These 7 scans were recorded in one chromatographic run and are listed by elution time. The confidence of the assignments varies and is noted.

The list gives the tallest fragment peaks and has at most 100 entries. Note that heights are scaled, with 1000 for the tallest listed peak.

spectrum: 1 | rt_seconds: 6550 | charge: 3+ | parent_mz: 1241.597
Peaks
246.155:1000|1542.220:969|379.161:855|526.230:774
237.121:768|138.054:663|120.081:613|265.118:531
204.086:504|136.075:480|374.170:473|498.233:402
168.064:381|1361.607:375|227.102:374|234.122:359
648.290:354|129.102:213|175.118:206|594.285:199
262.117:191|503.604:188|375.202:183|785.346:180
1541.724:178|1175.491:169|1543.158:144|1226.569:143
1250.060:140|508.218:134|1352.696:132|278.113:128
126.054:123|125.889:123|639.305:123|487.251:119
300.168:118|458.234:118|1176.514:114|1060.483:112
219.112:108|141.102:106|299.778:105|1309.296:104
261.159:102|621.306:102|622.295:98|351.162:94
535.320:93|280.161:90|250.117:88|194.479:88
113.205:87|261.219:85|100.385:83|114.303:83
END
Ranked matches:
#1 TYNFLPEFLVSTQKTYGADLASVDFQHASEDAR isolated at M+2 (90%)
Bonds covered: 11 of 32
Neutral mass: 3721.769 Da (M+2 peak)
Peaks accounted for:
175.118	y(1)+
246.155	y(2)+
648.290	y(6)+
785.346	y(7)+
1060.483	y(9)+
1175.491	y(10)+
1361.607	y(12)+
1541.724	y(28)++
265.118	b(2)+
379.161	b(3)+
526.230	b(4)+
639.305	b(5)+
508.218	b(4)-H2O+
621.306	b(5)-H2O+
622.295	b(5)-NH3+
237.121	a(2)+
351.162	a(3)+
498.233	a(4)+
227.102	internal PE
234.122	internal NF-CO
250.117	internal YN-CO
261.159	internal FL
262.117	internal NF
278.113	internal YN
374.170	internal PEF
375.202	internal NFL
487.251	internal FLPE
120.081	imm F
136.075	imm Y
1542.220	y(28)++ isotope

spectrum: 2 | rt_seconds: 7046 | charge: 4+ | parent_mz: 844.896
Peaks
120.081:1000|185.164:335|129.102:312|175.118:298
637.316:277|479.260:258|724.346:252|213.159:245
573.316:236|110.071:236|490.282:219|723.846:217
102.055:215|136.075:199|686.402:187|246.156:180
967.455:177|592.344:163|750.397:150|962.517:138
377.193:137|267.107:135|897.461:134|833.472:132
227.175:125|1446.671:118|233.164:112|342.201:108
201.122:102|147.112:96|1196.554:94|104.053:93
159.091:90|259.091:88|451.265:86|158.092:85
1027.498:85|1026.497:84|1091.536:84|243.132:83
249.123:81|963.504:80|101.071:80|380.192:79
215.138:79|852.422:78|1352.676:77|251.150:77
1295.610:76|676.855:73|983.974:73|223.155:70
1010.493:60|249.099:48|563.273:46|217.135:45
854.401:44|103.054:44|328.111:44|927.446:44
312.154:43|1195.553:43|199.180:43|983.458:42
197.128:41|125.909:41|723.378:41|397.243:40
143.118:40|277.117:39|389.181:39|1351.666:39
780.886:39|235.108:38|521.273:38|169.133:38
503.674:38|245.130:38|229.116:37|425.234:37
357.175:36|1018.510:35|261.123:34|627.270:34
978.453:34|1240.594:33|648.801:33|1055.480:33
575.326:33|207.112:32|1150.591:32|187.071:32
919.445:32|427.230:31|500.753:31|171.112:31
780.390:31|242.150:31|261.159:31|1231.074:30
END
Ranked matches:
#1 VIEHIMEDLDTNADKQLSFEEFIM(ox)LMAR + a sodium ion in place of a proton (+21.982 Da) (site open) (90%)
Neutral mass: 3375.555 Da
Peaks accounted for:
175.118	y(1)+
246.156	y(2)+
377.193	y(3)+
490.282	y(4)+
637.316	y(5)+
750.397	y(6)+
897.461	y(7)+
1026.497	y(8)+
983.974	y(16)++
1091.536	y(18)++
1055.480	y(26)+++
213.159	b(2)+
342.201	b(3)+
479.260	b(4)+
592.344	b(5)+
723.378	b(6)+
852.422	b(7)+
967.455	b(8)+
1195.553	b(10)+
648.801	b(11)++
158.092	y(1)-NH3+
573.316	y(5)-CH4SO+
686.402	y(6)-CH4SO+
833.472	y(7)-CH4SO+
1196.554	y(20)-H2O++
854.401	b(15)-NH3++
185.164	a(2)+
451.265	a(4)+
187.071	internal AD
201.122	internal LS
207.112	internal SF-CO
215.138	internal IE-CO
217.135	internal IM-CO
223.155	internal HI-CO
229.116	internal DL
233.164	internal FI-CO
235.108	internal SF
242.150	internal QL
243.132	internal IE
245.130	internal IM
249.099	internal EH-H2O
249.123	internal EF-CO
251.150	internal HI
261.159	internal FI
267.107	internal EH
277.117	internal EF
380.192	internal IEH
101.071	imm Q
102.055	imm E
104.053	imm M
110.071	imm H
120.081	imm F
1027.498	y(8)+ isotope

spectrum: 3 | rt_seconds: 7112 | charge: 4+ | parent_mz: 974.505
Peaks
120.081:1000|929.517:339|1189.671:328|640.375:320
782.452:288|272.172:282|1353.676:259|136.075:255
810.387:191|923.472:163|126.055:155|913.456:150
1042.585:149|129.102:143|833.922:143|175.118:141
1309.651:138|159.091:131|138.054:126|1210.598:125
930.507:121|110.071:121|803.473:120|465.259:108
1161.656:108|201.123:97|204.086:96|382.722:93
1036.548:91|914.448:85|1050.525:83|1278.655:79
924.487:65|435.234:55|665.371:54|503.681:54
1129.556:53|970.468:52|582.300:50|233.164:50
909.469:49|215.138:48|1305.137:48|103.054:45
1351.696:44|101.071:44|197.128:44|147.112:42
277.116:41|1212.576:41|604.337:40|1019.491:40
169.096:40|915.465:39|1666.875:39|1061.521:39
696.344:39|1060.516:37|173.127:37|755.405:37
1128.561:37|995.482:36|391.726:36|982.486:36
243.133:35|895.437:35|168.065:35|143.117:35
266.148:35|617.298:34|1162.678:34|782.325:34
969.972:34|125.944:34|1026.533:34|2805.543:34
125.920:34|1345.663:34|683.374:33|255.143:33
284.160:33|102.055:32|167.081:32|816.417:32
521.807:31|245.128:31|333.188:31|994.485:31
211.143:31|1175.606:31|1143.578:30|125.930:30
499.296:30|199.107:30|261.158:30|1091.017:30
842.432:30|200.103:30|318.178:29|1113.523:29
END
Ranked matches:
#1 RTVAAPSVFIFPPSDEQLKSGTASVVC(pam)LLNNFYPR (90%)
Bonds covered: 17 of 34
Neutral mass: 3893.991 Da
Peaks accounted for:
175.118	y(1)+
272.172	y(2)+
435.234	y(3)+
582.300	y(4)+
696.344	y(5)+
810.387	y(6)+
923.472	y(7)+
1036.548	y(8)+
1210.598	y(9)+
1309.651	y(10)+
1305.137	y(23)++
1353.676	y(24)++
499.296	b(5)+
683.374	b(7)+
782.452	b(8)+
391.726	b(8)++
929.517	b(9)+
465.259	b(9)++
1042.585	b(10)+
521.807	b(10)++
1189.671	b(11)+
255.143	y(2)-NH3+
665.371	b(7)-H2O+
333.188	b(7)-H2O++
382.722	b(8)-H2O++
913.456	b(17)-NH3++
169.096	internal AP
173.127	internal TV-CO
201.123	internal TV
233.164	internal FI-CO
245.128	internal FP
261.158	internal FI
266.148	internal PSV-H2O
284.160	internal PSV
101.071	imm Q
102.055	imm E
120.081	imm F
136.075	imm Y

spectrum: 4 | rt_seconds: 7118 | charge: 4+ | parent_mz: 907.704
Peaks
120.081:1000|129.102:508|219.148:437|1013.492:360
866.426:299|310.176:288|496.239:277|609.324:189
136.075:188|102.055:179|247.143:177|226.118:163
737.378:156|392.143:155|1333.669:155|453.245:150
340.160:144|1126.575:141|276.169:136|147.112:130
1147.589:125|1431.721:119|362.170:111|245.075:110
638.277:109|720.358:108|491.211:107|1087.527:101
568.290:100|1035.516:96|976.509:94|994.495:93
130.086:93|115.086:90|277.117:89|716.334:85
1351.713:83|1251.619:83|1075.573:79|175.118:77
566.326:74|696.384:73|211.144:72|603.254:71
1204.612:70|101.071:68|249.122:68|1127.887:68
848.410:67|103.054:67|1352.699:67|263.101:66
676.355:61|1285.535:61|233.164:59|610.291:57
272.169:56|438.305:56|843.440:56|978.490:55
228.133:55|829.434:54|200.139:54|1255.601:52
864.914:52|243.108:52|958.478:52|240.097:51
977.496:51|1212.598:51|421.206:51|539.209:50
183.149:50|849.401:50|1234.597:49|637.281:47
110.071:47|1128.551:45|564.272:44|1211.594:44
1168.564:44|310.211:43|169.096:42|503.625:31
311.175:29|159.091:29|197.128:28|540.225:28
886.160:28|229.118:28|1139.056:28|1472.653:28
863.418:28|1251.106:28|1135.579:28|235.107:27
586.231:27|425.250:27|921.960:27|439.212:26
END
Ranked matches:
#1 VFDEFKPLVEEPQN(deam)LIKQNCELFEQLGEYK (30%)
#2 VFDEFKPLVEEPQNLIKQNCELFEQLGEYK isolated at M+1 (30%)
#3 VFDEFKPLVEEPQNLIKQN(deam)CELFEQLGEYK (15%)
#4 VFDEFKPLVEEPQNLIKQ(deam)NCELFEQLGEYK (10%)
Neutral mass: 3626.787 Da
Peaks accounted for (top candidate):
147.112	y(1)+
310.176	y(2)+
439.212	y(3)+
496.239	y(4)+
609.324	y(5)+
737.378	y(6)+
866.426	y(7)+
1013.492	y(8)+
1126.575	y(9)+
1255.601	y(10)+
1472.653	y(12)+
864.914	y(14)++
1035.516	y(17)++
1212.598	y(20)++
1431.721	y(24)++
1127.887	y(28)+++
247.143	b(2)+
362.170	b(3)+
491.211	b(4)+
638.277	b(5)+
863.418	b(7)+
976.509	b(8)+
1075.573	b(9)+
1204.612	b(10)+
1333.669	b(11)+
1135.579	b(19)++
1251.619	b(21)++
129.102	y(1)-H2O+
130.086	y(1)-NH3+
421.206	y(3)-H2O+
720.358	y(6)-NH3+
848.410	y(7)-H2O+
849.401	y(7)-NH3+
1139.056	y(19)-H2O++
219.148	a(2)+
183.149	internal PL-CO
211.144	internal PL
226.118	internal PQ
229.118	internal VE
235.107	internal FD-CO
243.108	internal QN
245.075	internal DE
249.122	internal EF-CO
263.101	internal FD
276.169	internal FK
277.117	internal EF
310.211	internal PLV
392.143	internal FDE
438.305	internal KPLV
539.209	internal FDEF
101.071	imm Q
102.055	imm E
120.081	imm F
136.075	imm Y

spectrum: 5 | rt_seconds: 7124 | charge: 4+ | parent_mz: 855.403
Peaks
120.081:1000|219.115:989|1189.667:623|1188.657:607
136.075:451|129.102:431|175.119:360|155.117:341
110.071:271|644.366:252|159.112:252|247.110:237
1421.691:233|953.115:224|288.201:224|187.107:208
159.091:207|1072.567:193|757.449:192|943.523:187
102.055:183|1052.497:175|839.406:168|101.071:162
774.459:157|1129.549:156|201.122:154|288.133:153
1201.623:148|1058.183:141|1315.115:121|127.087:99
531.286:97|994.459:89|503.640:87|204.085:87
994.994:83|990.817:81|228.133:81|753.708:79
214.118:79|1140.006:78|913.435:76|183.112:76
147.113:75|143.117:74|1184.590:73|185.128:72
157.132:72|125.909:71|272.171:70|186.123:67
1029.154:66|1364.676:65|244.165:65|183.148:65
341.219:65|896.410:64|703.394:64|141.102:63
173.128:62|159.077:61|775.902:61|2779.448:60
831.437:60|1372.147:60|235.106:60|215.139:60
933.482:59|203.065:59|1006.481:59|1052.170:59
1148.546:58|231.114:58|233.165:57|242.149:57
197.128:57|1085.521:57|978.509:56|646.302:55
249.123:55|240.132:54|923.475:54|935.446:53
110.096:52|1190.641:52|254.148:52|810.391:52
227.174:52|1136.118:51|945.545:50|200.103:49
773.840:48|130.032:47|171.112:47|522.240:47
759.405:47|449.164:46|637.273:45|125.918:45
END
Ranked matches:
#1 M(ox)VSDINNGWQHLEQ(deam)AEKGYEEWLLNEIR (65%)
#2 M(ox)VSDINN(deam)GWQHLEQAEKGYEEWLLNEIR (10%)
The peaks do not settle the modification site.
Neutral mass: 3417.583 Da
Peaks accounted for (top candidate):
175.119	y(1)+
288.201	y(2)+
531.286	y(4)+
644.366	y(5)+
757.449	y(6)+
943.523	y(7)+
1072.567	y(8)+
1201.623	y(9)+
1364.676	y(10)+
1421.691	y(11)+
1129.549	y(18)++
1315.115	y(21)++
1372.147	y(22)++
953.115	y(23)+++
990.817	y(24)+++
1029.154	y(25)+++
247.110	b(2)+
449.164	b(4)+
1184.590	y(9)-NH3+
1052.497	y(17)-NH3++
183.112	b(2)-CH4SO+
219.115	a(2)+
101.071	imm Q
102.055	imm E
110.071	imm H
136.075	imm Y
159.091	imm W

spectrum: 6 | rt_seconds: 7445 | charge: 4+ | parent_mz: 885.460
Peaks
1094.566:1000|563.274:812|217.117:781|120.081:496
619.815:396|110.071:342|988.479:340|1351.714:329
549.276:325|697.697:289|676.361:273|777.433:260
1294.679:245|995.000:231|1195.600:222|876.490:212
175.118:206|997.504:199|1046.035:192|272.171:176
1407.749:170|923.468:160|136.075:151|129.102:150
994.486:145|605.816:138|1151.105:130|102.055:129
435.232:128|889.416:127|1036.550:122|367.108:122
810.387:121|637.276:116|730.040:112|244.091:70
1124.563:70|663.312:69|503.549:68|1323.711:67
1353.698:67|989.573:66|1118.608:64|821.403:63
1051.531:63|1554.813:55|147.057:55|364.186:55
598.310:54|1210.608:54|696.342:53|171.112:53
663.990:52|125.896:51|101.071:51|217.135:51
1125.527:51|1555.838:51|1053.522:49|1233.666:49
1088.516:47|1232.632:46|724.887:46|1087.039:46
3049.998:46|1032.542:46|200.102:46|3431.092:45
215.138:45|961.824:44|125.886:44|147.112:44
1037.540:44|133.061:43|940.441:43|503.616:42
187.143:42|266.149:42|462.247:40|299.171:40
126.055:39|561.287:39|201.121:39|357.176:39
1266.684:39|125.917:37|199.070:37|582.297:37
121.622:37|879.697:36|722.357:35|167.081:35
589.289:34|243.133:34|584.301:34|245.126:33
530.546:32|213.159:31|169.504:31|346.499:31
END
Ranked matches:
#1 SGNTFRPEVHLLPPPSEELALNELVTLTCLAR + a sodium ion in place of a proton (+21.982 Da) (site open) (40%)
Neutral mass: 3537.811 Da
Peaks accounted for:
175.118	y(1)+
462.247	y(4)+
777.433	y(7)+
876.490	y(8)+
989.573	y(9)+
997.504	y(18)++
1046.035	y(19)++
1094.566	y(20)++
1151.105	y(21)++
663.312	b(6)+
889.416	b(8)+
988.479	b(9)+
1125.527	b(10)+
563.274	b(10)++
619.815	b(11)++
1351.714	b(12)+
676.361	b(12)++
724.887	b(13)++
994.486	b(18)++
1037.540	y(19)-NH3++
1323.711	a(12)+
187.143	internal TL-CO
201.121	internal VT
213.159	internal LV
215.138	internal TL
243.133	internal EL
299.171	internal ALN
637.276	internal PPPSEE
102.055	imm E
110.071	imm H
120.081	imm F

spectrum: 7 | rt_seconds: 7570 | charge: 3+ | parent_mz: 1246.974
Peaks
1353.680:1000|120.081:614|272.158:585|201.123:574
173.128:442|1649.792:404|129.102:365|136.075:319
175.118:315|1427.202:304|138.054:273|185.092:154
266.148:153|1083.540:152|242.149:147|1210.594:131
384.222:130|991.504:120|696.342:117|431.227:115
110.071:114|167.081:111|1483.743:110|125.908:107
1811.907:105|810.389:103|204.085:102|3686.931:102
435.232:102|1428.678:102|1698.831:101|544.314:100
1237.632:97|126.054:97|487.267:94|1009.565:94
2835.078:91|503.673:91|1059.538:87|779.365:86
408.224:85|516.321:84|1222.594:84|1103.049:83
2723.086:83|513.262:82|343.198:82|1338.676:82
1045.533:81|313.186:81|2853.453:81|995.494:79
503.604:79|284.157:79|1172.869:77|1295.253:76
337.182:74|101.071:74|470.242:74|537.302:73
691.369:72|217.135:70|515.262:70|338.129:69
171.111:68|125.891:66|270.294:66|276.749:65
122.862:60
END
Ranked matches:
#1 TVAAPSVFIFPPSDEQLKSGTASVVC(pam)LLNNFYPR (40%)
Neutral mass: 3737.900 Da
Peaks accounted for:
175.118	y(1)+
435.232	y(3)+
696.342	y(5)+
810.389	y(6)+
1210.594	y(9)+
1811.907	y(16)+
1353.680	y(24)++
2853.453	y(25)+
1427.202	y(25)++
1483.743	y(26)++
201.123	b(2)+
272.158	b(3)+
343.198	b(4)+
173.128	a(2)+
167.081	internal PS-H2O
171.111	internal VA
185.092	internal PS
242.149	internal QL
266.148	internal PSV-H2O
284.157	internal PSV
408.224	internal FIF
431.227	internal PSVF
515.262	internal C(pam)LLN
544.314	internal PSVFI
101.071	imm Q
120.081	imm F
136.075	imm Y

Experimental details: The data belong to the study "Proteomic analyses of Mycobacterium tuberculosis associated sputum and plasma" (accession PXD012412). Species in the dataset: Mycobacterium tuberculosis and Homo sapiens. Sample details: extract: FASP tryptic digest. Digestion was done with trypsin. The instrument in this experiment was Q Exactive; ions were fragmented by HCD.